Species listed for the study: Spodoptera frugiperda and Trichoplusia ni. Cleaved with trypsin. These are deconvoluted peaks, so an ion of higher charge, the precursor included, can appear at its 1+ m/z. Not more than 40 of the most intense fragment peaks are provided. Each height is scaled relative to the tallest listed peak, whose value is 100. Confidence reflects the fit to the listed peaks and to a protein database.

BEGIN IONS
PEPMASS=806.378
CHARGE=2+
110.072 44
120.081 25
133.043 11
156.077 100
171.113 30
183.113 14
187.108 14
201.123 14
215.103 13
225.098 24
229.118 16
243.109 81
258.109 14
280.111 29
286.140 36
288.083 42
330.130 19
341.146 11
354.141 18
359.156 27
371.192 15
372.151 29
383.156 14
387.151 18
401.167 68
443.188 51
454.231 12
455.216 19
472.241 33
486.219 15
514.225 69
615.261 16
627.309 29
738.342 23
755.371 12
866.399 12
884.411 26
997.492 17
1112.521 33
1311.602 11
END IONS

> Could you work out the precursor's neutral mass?
1610.741 Da, the result of (m/z minus 1.00728) times 2.

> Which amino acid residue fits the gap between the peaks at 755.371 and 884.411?
The two peaks differ by 129.040; this matches glutamate (E), residue mass 129.043.

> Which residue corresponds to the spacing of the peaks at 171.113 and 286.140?
A residue mass of 115.027, that of aspartate (D), matches the observed gap of 115.027.

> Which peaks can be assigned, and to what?
imm(H): 110.072
y1: 156.077
b2: 171.113
int(DV-CO): 187.108
int(DL-CO): 201.123
int(DV): 215.103
y2-H2O: 225.098
int(DL): 229.118
y2: 243.109
int(EQ): 258.109
b3: 286.140
int(GDD): 288.083
int(DDV): 330.130
y3-H2O: 354.141
int(AAES): 359.156
int(LEQ): 371.192
y3: 372.151
b4-H2O: 383.156
int(GDDV): 387.151
b4: 401.167
y4: 443.188
int(DLEQ): 486.219
y5: 514.225
b6: 615.261
y6: 627.309
y7-NH3: 738.342
y7: 755.371
y8-H2O: 866.399
y8: 884.411
y9: 997.492
y10: 1112.521

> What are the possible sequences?
1. LGDDVDLEQIAAESH, 99%